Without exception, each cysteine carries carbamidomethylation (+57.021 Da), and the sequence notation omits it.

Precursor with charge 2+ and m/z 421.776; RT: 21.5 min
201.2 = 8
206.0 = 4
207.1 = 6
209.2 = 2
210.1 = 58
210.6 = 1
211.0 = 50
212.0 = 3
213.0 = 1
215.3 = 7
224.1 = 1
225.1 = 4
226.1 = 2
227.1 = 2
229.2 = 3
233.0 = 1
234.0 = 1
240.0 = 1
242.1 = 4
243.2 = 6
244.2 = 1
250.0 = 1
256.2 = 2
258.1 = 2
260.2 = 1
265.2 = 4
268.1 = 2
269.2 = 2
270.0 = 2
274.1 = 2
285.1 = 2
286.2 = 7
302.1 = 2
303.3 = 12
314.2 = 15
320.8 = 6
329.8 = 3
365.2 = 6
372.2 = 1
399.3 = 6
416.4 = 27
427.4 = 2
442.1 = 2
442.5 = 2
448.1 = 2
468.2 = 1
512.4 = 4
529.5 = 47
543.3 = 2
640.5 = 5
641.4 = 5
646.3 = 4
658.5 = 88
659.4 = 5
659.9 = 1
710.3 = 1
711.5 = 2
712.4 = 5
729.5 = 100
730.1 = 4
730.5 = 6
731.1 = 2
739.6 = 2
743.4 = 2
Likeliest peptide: IAEIIKR
Assignment confidence: low, 50%
Competing matches: LAELLKR (low, 50%)
The I/L forms fit the peaks equally well.
Precursor neutral mass: 841.537 Da
Matched peaks, taking the likeliest candidate: y4^2 at 265.2; y2 at 303.3; b3 at 314.2; y5^2 at 329.8; y3 at 416.4; b4 at 427.4; y4 at 529.5; y5 at 658.5; y5+i at 659.4; y6-H2O at 711.5; y6-NH3 at 712.4; y6 at 729.5

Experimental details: Digestion: trypsin. Fragmentation by HCD. Fragment m/z values are accurate only to about 0.5.